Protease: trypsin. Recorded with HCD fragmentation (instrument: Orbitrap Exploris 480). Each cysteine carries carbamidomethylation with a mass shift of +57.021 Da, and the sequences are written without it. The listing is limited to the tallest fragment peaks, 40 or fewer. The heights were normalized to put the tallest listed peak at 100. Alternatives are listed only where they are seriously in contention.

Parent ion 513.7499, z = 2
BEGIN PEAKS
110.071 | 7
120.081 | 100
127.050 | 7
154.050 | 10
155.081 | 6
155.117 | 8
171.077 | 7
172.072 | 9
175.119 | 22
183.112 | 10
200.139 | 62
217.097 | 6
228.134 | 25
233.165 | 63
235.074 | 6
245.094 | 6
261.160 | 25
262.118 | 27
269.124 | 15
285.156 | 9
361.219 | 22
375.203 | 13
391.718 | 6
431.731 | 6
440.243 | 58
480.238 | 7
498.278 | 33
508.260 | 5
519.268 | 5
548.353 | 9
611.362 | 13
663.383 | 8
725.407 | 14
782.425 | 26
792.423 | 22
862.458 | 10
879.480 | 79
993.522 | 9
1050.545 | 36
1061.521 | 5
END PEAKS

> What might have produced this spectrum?
SM[Oxidation]EDFLIR
Reliability: 0.99

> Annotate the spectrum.
175.119 → y1
548.353 → y4
663.383 → y5
792.423 → y6
235.074 → b2
171.077 → b2-CH4SO
120.081 → imm(F)
Likely also present: IFNIGNPGNIHSVR (3+, m/z 513.28): b2 261.160, y3 361.219, b3 375.203, y4 498.278, y5 611.362, y6 725.407, y7 782.425, y8 879.480, y9 993.522, y10 1050.545